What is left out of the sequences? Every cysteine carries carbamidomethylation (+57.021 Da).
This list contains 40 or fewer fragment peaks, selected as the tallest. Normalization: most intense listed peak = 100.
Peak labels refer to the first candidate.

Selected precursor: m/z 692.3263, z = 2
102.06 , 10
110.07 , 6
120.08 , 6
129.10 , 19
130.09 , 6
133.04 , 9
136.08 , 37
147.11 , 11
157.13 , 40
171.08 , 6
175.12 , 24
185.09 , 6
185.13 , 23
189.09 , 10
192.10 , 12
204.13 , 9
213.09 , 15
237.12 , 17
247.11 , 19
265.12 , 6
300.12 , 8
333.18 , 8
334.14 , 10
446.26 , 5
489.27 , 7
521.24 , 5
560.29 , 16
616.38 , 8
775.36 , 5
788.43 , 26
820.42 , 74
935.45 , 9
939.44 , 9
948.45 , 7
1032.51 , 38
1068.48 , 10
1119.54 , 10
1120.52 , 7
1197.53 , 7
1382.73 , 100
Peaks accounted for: 129.10 is y1-H2O, 130.09 is y1-NH3, 136.08 is Imm-Y, 147.11 is y1, 237.12 is a2, 247.11 is b2-H2O, 265.12 is b2, 300.12 is internal SPD, 333.18 is y3, 334.14 is b3-H2O, 489.27 is y5, 820.42 is y8, 935.45 is y9, 1032.51 is y10, 1119.54 is y11
Best candidate: YTSPDPYAGVADK
Confidence: 0.99
Lower-ranked matches: none in contention
Molecular formula: C62H90N14O22
Calculated monoisotopic mass: 1382.6354 Da
Precursor error: +1.9 ppm
Share of listed intensity explained: 42%
Bond coverage: 7 of 12
Precursor neutral mass: 1382.638 Da
Residues the ladder does not order: Y1-T2, P6-A8, G9-V10, A11-D12

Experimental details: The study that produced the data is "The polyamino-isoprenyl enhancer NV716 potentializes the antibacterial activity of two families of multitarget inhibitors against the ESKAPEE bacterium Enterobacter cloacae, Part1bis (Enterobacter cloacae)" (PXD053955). Taxon: Enterobacter cloacae. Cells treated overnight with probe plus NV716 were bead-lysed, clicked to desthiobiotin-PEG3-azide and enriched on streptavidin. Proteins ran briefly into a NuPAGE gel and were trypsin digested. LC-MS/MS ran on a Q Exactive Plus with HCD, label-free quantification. The sample: strain: ATCC 23355; material: cell lysate; extract: streptavidin enrichment of click-labelled proteins. Proteins were digested with trypsin. The instrument in this experiment was Q Exactive Plus. The peak lists were processed by MaxQuant, which moves fragments of known charge to their 1+ m/z.